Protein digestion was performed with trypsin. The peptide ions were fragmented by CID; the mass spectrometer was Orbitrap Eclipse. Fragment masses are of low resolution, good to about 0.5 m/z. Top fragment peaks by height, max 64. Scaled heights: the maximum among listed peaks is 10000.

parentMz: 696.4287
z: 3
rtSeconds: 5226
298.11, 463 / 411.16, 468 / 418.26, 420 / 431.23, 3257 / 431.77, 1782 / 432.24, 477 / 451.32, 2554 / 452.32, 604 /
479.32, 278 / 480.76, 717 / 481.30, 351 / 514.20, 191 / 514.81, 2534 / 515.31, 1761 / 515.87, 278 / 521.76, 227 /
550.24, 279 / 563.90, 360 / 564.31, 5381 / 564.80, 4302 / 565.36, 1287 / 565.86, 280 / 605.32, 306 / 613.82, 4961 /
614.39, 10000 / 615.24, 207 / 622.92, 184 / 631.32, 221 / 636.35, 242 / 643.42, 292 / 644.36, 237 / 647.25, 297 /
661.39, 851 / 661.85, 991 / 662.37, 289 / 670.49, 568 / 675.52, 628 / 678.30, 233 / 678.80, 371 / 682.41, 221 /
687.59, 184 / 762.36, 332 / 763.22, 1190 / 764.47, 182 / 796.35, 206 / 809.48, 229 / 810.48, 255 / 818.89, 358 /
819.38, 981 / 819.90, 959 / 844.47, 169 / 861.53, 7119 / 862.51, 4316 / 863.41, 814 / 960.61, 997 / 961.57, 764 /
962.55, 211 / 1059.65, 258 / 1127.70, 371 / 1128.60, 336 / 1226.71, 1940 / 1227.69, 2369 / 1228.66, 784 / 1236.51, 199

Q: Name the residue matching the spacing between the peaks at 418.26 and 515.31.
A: The two peaks differ by 97.05; this matches proline (P), residue mass 97.05.

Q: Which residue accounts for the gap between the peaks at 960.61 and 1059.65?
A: The residue matching the gap of 99.04 is valine (V), residue mass 99.07.

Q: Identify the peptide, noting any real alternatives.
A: [TMTpro]-LPQLSNAVVPAELK[TMTpro] (prob. 99%)

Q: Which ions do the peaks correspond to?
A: b1 at 418.26, y5^2+ at 431.23, y1 at 451.32, y1 M+1 at 452.32, y6^2+ at 480.76, b7^2+ at 514.81, b2 at 515.31, b8^2+ at 564.80, b9^2+ at 613.82, b3 at 643.42, y3-H2O at 675.52, y4 at 764.47, b13^2+ at 819.38, y5 at 861.53, y5 M+1 at 862.51, y6 at 960.61, y6 M+1 at 961.57, y7 at 1059.65, b8 at 1127.70, b9 at 1226.71, y9-NH3 at 1227.69, y9-NH3 M+1 at 1228.66

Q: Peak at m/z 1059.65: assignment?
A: Ion y7 is the peak at m/z 1059.65: the last 7 residues (VVPAELK), charge 1+.

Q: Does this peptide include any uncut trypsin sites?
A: Zero missed sites.